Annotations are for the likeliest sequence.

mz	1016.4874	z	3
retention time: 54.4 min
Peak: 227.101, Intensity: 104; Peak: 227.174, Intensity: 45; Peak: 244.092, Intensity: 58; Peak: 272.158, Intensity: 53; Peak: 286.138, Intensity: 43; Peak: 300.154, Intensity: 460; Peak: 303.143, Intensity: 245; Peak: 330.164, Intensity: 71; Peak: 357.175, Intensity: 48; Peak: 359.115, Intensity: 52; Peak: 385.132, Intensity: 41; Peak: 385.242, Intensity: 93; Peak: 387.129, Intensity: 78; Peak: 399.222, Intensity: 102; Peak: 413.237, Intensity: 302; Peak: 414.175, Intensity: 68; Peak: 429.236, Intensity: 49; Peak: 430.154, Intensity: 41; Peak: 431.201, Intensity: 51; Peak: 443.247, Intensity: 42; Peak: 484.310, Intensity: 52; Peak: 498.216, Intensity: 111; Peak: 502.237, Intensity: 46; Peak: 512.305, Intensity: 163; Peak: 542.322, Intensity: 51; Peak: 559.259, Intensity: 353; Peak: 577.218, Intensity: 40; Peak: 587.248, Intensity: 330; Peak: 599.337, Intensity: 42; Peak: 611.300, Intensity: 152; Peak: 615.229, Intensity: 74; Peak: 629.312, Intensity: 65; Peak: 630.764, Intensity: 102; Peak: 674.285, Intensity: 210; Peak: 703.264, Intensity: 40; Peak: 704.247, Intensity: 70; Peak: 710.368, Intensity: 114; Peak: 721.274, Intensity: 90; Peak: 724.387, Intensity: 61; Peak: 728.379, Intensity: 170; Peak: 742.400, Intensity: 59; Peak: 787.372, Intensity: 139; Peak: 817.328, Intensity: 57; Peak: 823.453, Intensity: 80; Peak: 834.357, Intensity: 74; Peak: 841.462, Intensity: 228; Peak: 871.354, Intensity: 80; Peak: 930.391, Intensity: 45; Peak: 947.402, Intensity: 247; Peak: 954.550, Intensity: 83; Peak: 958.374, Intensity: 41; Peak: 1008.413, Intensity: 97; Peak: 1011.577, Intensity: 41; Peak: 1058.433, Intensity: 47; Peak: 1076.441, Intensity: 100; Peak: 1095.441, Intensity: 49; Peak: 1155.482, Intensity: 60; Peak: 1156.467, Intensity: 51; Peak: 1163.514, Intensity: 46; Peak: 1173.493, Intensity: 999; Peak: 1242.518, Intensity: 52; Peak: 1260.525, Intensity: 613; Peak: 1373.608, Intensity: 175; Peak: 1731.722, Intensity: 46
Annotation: 303.143: y2 +HF, 431.201: y3 +Q, 502.237: y4 +A, 559.259: y5 +G, 674.285: y6 +D, 787.372: y7 +L, 947.402: y8 +C[Carbamidomethyl], 1076.441: y9 +E, 1173.493: y10 +P, 587.248: y10^2, 1260.525: y11 +S, 630.764: y11^2, 1373.608: y12 +L, 1731.722: y15 +DNE, 300.154: b3 +ADI, 413.237: b4 +I, 512.305: b5 +V, 599.337: b6 +S, 728.379: b7 +E, 841.462: b8 +L, 954.550: b9 +L, 414.175: y3-NH3, 1058.433: y9-H2O, 1155.482: y10-H2O, 1156.467: y10-NH3, 1242.518: y11-H2O, 710.368: b7-H2O, 823.453: b8-H2O, 272.158: a3, 385.242: a4, 484.310: a5, 227.101: internal PE, 227.174: internal II, 244.092: internal NE, 286.138: internal LDG, 330.164: internal SEL, 357.175: internal NEL, 359.115: internal DNE, 387.129: internal PEC[Carbamidomethyl], 430.154: internal ADNE, 443.247: internal SELL
Call: ADIIVSELLGSFADNELSPEC[Carbamidomethyl]LDGAQHF (prob. 99%)
Chemical formula: C133H203N33O47S
Calculated mass: 3046.4230 Da
Precursor error: +5.7 ppm
Intensity explained: 81%
Bonds covered: 19 of 27
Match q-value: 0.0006
Protein: Protein arginine N-methyltransferase 5 (PRMT5, O14744)
Protein positions: 429-456
Organism: Homo sapiens
Neutral mass: 3046.440 Da

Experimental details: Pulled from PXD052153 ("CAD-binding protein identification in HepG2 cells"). Source species: Homo sapiens. Conditions of this sample: strain: HepG2; material: cell lysate; genotype: stable expression of FLAG-tagged CAD; treatment: pull-down with bait FLAG-CAD; extract: anti-FLAG M2 affinity purification, on-bead tryptic digest. For digestion, trypsin was used. Spectra were recorded on Q Exactive using HCD fragmentation.